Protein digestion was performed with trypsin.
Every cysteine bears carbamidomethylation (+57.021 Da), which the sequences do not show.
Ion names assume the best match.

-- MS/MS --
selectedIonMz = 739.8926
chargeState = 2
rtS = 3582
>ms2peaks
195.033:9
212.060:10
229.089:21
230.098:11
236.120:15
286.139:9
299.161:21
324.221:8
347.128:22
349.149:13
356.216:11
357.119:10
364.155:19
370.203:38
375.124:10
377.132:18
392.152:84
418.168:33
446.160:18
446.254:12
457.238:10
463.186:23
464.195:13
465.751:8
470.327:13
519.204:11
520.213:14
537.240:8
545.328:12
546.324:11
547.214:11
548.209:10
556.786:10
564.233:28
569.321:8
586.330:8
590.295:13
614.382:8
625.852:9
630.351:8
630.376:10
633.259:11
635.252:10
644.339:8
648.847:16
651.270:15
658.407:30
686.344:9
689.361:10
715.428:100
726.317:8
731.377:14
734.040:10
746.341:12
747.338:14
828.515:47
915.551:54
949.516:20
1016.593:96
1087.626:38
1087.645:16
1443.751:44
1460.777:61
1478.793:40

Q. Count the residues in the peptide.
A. The peptide is 14 residues long.

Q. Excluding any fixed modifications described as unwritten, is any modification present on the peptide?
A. No, there is none to report.

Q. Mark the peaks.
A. 446.254 = y4, 545.328 = y5 +V, 658.407 = y6 +L, 715.428 = y7 +G, 828.515 = y8 +L, 915.551 = y9 +S, 1016.593 = y10 +T, 1087.645 = y11 +A, 625.852 = y12^2 +Y, 229.089 = b2 +NN, 392.152 = b3 +Y, 463.186 = b4 +A, 564.233 = b5 +T, 651.270 = b6 +S, 375.124 = b3-NH3, 446.160 = b4-NH3, 547.214 = b5-NH3, 633.259 = b6-H2O, 746.341 = b7-H2O, 747.338 = b7-NH3, 364.155 = a3, 731.377 = precursor-NH3^2, 286.139 = VDA internal, 349.149 = NYA internal

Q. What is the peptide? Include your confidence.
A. NNYATSLGLVDALK, probability 99%

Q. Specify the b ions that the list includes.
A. b2, b3, b4, b5 and b6.